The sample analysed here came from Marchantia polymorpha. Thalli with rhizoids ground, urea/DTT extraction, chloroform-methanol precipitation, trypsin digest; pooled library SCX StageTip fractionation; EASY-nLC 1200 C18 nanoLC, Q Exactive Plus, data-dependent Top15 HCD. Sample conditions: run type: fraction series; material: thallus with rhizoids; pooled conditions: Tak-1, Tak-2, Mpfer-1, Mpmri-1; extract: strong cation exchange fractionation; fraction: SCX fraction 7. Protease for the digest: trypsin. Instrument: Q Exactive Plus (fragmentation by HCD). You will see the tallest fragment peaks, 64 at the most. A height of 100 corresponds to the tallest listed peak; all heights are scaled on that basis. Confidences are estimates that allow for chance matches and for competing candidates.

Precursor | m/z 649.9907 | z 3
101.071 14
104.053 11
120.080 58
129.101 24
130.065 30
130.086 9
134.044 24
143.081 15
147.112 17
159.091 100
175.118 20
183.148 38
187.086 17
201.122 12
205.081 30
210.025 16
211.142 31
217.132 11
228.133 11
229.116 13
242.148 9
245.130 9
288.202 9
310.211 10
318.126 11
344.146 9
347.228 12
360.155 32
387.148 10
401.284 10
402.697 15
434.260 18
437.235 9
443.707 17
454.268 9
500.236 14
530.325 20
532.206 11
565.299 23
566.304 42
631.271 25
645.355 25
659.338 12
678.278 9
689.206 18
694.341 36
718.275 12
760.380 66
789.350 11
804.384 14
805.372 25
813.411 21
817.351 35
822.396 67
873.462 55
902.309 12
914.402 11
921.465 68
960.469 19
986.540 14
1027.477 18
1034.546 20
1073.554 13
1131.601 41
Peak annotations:
147.112 → y1
347.228 → y3
434.260 → y4
565.299 → y5
694.341 → y6
822.396 → y7
921.465 → y8
1034.546 → y9
1131.601 → y10
566.304 → y10++
659.338 → y11++
387.148 → b4
500.236 → b5
631.271 → b6
817.351 → b7
914.402 → b8
1027.477 → b9
130.086 → y1-NH3
804.384 → y7-H2O
805.372 → y7-NH3
402.697 → y7-H2O++
129.101 → a2
789.350 → a7
183.148 → internal PL-CO
201.122 → internal TV
211.142 → internal PL
228.133 → internal VQ
229.116 → internal DL
245.130 → internal LM
310.211 → internal PLV
318.126 → internal MW
344.146 → internal DDL
360.155 → internal DLM
101.071 → imm(Q)
104.053 → imm(M)
159.091 → imm(W)
Putative peptide: VGDDLMWPLVQEMSTVK
ID confidence: high
Other candidates: n/a
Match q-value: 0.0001
Observed mass: 1946.950 Da
Order not fixed by the main ion series: V1-D4, T15-V16
Likely interfering peptide: DKPIPFDFLLDDELIR [z=3] - y1 175.118, y2 288.202, y3 401.284, y4 530.325, y5 645.355, y6 760.380, b7 813.411, y7 873.462, y8 986.540, b9 1073.554